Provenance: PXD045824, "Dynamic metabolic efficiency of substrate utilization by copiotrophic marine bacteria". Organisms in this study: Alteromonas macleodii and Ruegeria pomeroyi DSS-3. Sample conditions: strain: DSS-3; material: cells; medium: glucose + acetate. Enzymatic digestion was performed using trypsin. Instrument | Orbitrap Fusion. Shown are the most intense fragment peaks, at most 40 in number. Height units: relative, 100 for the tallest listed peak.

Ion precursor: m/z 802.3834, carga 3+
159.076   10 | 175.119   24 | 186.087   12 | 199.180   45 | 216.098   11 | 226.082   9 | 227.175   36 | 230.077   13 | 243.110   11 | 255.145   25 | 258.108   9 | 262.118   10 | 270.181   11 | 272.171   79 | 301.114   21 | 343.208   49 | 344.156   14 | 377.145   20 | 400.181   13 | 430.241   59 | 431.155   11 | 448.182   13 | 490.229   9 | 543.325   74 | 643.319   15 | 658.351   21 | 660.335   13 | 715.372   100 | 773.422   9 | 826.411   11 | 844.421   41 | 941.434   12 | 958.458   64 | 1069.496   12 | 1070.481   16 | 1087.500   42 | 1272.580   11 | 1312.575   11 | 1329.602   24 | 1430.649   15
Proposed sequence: ILFNDAVAMTGGQENEGDLSAPR, 0.99
Calculated monoisotopic mass: 2404.1329 Da
Explained intensity: 94%
Protein match: Pyruvate ferredoxin/flavodoxin oxidoreductase family protein (SPO1873, Q5LS95)
Position in protein: 524-546
Precursor neutral mass: 2404.128 Da
Residues the ladder does not order: F3-V7, A8-M9, G12-Q13
Peak annotations: 159.076: TG internal | 175.119: y1 | 186.087: GQ internal | 199.180: a2 | 216.098: TGG internal | 227.175: b2 | 230.077: ND internal | 243.110: GGQ internal | 255.145: y2-NH3 | 258.108: QE internal | 262.118: FN internal | 272.171: y2 | 301.114: NDA internal | 343.208: y3 | 344.156: TGGQ internal | 377.145: FND internal | 400.181: NDAV internal | 430.241: y4 | 448.182: FNDA internal | 490.229: LFND internal | 543.325: y5 | 658.351: y6 | 715.372: y7 | 773.422: b7 | 826.411: y8-H2O | 844.421: y8 | 941.434: y9-NH3 | 958.458: y9 | 1069.496: y10-H2O | 1070.481: y10-NH3 | 1087.500: y10 | 1272.580: y12 | 1312.575: y13-NH3 | 1329.602: y13 | 1430.649: y14